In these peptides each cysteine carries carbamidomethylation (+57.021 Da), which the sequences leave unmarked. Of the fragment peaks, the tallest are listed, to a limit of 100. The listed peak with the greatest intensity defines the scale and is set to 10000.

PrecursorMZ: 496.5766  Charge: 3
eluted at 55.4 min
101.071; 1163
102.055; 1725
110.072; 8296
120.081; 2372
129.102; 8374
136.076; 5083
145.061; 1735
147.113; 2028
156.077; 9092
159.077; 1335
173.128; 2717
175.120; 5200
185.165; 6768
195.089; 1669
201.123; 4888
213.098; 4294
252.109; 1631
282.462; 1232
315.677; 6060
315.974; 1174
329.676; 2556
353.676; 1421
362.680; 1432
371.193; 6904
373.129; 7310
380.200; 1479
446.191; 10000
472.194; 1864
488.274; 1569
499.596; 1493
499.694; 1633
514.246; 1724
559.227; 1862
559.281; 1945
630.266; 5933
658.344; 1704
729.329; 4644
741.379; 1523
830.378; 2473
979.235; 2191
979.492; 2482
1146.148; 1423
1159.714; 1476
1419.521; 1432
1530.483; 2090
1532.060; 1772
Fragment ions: 110.072 = H immonium | 156.077 = y1 | 159.077 = AS internal | 173.128 = VT-CO internal | 195.089 = y2-H2O | 201.123 = VT internal | 213.098 = y2 | 252.109 = b2 | 329.676 = b6++ | 371.193 = b7-H2O++ | 373.129 = y3 | 380.200 = b7++ | 446.191 = b4 | 472.194 = y4 | 559.227 = y5 | 559.281 = b5 | 630.266 = y6 | 658.344 = b6 | 729.329 = y7 | 741.379 = b7-H2O | 830.378 = y8
Top hit: NHGHIVTVASVCGH (0.99)
Mods: only the fixed ones; Formula: C62H98N22O19S; Calculated mass: 1486.7099 Da; Mass error: -1.3 ppm; Explained intensity: 56%; Bonds covered: 11 of 13; Protein match: 17-beta-hydroxysteroid dehydrogenase 13 (HSD17B13, Q7Z5P4); Taxon: Homo sapiens; Neutral mass: 1486.708 Da

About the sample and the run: The sample comes from Homo sapiens. Recorded for this sample: method: Q Exactive, LC-MS/MS. Dissociation method: HCD.